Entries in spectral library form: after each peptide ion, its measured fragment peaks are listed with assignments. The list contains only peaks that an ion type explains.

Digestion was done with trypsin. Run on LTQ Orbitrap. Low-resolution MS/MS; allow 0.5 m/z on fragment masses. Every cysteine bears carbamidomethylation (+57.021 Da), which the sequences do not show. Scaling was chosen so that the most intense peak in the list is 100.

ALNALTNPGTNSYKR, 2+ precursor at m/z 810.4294
922.36 100 y_8
802.13 70 precursor-NH3^2+
801.34 53 precursor-H2O^2+
1137.39 50 y_10
1036.39 48 y_9
923.33 47 y_8 isotope
1138.32 29 y_10 isotope
718.47 26 y_13^2+
1037.40 21 y_9 isotope
369.96 9 b_4
1250.36 9 y_11
698.29 9 b_7
680.37 8 b_7-H2O
661.40 8 y_12^2+
1251.42 8 y_11 isotope
567.23 7 b_6-NH3
553.24 6 y_4
584.29 5 b_6
299.05 5 b_3
1019.41 5 y_9-NH3
825.23 4 y_7
566.29 4 b_6-H2O
568.25 3 b_6-NH3 isotope
Estimated confidence: almost certain

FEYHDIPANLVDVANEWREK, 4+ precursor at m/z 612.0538
547.73 100 y_14^3+
821.08 100 y_14^2+
623.50 74 y_10^2+
805.17 42 b_6
723.85 34 y_18^3+
737.09 32 y_12^2+
772.62 20 y_13^2+
403.24 19 b_6^2+
680.01 19 y_11^2+
806.29 18 b_6 isotope
487.13 17 b_8^2+
650.42 13 b_11^2+
692.17 13 b_5
516.41 8 y_8^2+
451.78 7 b_7^2+
585.53 5 y_15^3+
Estimated confidence: almost certain

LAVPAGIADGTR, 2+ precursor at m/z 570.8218
857.47 100 y_9
429.44 94 y_9^2+
858.55 37 y_9 isotope
479.01 36 y_10^2+
284.05 9 b_3
519.33 8 y_5
689.47 5 y_7
622.29 5 b_7
452.23 4 b_5
956.70 3 y_10
448.33 3 y_4
693.33 3 b_8
632.41 3 y_6
333.24 3 y_3
760.48 2 y_8
509.28 2 b_6
957.76 2 y_10 isotope
623.27 2 b_7 isotope
520.47 2 y_5 isotope
690.54 1 y_7 isotope
761.48 1 y_8 isotope
453.33 1 b_5 isotope
Estimated confidence: almost certain

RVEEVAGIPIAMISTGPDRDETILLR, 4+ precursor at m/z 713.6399
999.39 100 y_18^2+
643.04 67 y_11^2+
854.35 61 b_8
741.32 55 b_7
614.48 41 y_10^2+
693.57 40 y_12^2+
784.47 38 b_15^2+ or y_14-H2O^2+
855.45 35 b_8 isotope
812.87 34 b_16^2+
633.89 32 b_12^2+
690.34 26 b_13^2+
427.56 25 b_8^2+
859.08 24 y_15^2+
736.85 20 y_13^2+
733.92 17 b_14^2+
742.29 17 b_7 isotope
684.24 9 b_6
613.24 8 b_5
Estimated confidence: almost certain

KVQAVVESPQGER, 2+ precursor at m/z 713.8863
901.56 100 y_8
673.43 64 y_6
802.50 60 y_7
526.38 38 b_5
902.60 37 y_8 isotope
1071.55 34 y_10
1000.50 30 y_9
586.37 28 y_5
754.53 28 b_7
803.50 24 y_7 isotope
704.93 24 precursor-H2O^2+
625.40 23 b_6
674.54 22 y_6 isotope
1199.66 19 y_11
1001.46 15 y_9 isotope
841.42 14 b_8
1072.61 14 y_10 isotope
591.58 14 y_11-H2O^2+
1200.74 13 y_11 isotope
527.37 12 b_5 isotope
587.46 10 y_5 isotope
1298.68 10 y_12
626.38 10 b_6 isotope
755.58 10 b_7 isotope
600.31 7 y_11^2+
338.22 6 b_3-H2O
498.41 6 a_5
737.53 5 b_7-NH3
1299.56 5 y_12 isotope
842.46 5 b_8 isotope
509.28 4 b_5-NH3
1066.58 4 b_10
Estimated confidence: almost certain